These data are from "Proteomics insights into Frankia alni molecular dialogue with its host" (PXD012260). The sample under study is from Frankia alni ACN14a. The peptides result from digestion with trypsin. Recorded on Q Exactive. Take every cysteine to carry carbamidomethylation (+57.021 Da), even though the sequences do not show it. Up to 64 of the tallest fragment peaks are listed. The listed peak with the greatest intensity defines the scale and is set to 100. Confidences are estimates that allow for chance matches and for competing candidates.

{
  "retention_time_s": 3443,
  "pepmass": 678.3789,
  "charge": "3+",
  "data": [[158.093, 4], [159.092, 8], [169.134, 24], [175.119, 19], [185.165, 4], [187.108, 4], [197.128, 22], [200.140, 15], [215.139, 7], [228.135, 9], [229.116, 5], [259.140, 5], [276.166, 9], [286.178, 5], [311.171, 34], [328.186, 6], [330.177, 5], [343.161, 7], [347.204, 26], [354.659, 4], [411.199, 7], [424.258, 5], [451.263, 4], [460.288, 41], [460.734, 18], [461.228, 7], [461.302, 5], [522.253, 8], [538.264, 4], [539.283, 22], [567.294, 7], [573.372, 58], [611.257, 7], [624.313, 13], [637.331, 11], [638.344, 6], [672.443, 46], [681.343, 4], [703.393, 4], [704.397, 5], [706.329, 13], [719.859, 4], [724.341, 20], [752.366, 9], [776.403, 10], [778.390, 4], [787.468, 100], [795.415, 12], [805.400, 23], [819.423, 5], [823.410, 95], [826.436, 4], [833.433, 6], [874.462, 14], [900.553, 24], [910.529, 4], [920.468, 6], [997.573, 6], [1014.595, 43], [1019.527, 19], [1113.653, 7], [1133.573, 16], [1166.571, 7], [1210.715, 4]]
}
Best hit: WGEHTLVPVNIDVLLATR
ID confidence: 98%
PTMs: none; Chemical formula: C93H149N25O26; Calculated mass: 2032.1106 Da; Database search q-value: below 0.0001; Protein: Tellurium resistance protein (Partial match) (FRAAL5606, Q0RE72); Position in protein: 94-111; Protein's organism: Frankia alni
Explained peaks: y1-17 (158.093); immonium W (159.092); VP-28 internal (169.134); y1 (175.119); VP internal (197.128); NI-28 internal (200.140); TL internal (215.139); NI internal (228.135); ID internal (229.116); y2-17 (259.140); y2 (276.166); LAT internal (286.178); PVN internal (311.171); IDV internal (328.186); y3-17 (330.177); NID internal (343.161); y3 (347.204); PVNI internal (424.258); HTLV internal (451.263); y4 (460.288); b8(2+) (460.734); PVNID internal (539.283); b10(2+) (567.294); y5 (573.372); b5 (611.257); y6 (672.443); b12(2+) (681.343); b6-18 (706.329); b6 (724.341); y7 (787.468); a7 (795.415); b7-18 (805.400); b7 (823.410); y8 (900.553); b8 (920.468); y9-17 (997.573); y9 (1014.595); b9 (1019.527); y10 (1113.653); b10 (1133.573); y11 (1210.715)